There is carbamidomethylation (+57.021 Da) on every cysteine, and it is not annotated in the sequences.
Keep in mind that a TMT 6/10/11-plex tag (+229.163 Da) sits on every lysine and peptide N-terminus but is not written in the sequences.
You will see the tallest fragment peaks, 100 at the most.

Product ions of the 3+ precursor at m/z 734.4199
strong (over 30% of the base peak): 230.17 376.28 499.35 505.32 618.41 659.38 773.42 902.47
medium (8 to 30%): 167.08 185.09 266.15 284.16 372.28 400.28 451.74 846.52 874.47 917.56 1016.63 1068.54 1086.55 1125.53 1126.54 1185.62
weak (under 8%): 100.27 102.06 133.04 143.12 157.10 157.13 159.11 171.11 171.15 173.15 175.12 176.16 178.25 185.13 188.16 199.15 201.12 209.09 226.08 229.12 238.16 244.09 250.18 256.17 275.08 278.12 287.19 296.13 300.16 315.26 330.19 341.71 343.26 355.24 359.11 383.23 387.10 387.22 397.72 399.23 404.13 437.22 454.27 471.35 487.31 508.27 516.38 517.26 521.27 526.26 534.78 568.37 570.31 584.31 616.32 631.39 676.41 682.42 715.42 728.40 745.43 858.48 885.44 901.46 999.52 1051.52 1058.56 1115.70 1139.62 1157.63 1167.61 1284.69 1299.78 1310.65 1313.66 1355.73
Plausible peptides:
1. GIVCNEPSVVAIDIEK (0.99)
PTMs: only the fixed ones
Formula: C91[13C]8H167N21[15N]2O30S
Mass error: +9.1 ppm
Explained intensity: 83%
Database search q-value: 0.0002
Taxon: Desulfitobacterium hafniense
Neutral mass: 2200.238 Da
Marked peaks:
Imm-E 102.06
Imm-C(cam) 133.04
VA-CO internal 143.12
PS-CO internal 157.10
AI-CO internal 157.13
PS-H2O internal 167.08
VA internal 171.11
VV-CO internal 171.15
PS internal 185.09
AI internal 185.13
VV internal 199.15
ID-CO internal 201.12
NE-H2O internal 226.08
ID internal 229.12
whole tag 230.17
NE internal 244.09
PSV-H2O internal 266.15
CN internal 275.08
PSV internal 284.16
b1 287.19
AID internal 300.16
a2 372.28
y1 376.28
PSVV internal 383.23
VAID internal 399.23
b2 400.28
CNE internal 404.13
PSVVA internal 454.27
a3 471.35
y2-H2O 487.31
b3 499.35
y2 505.32
y3 618.41
a4 631.39
b4 659.38
y4-H2O 715.42
a5 745.43
b5 773.42
y5 846.52
a6 874.47
b6-NH3 885.44
b6 902.47
y6 917.56
b7 999.52
y7 1016.63
a8 1058.56
b8-H2O 1068.54
b8 1086.55
y8 1115.70
a9 1157.63
b9-H2O 1167.61
b9 1185.62
b10 1284.69
y10 1299.78
b11 1355.73

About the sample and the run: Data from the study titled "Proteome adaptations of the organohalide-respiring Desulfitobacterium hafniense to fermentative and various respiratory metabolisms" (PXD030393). Organism: Desulfitobacterium hafniense DCB-2. Conditions of this sample: strain: DCB-2; material: cells; extract: OFF-Gel peptide fraction; fraction: 01. The proteins underwent trypsin digestion. Mass spectrometer Orbitrap Fusion Lumos, fragmentation HCD.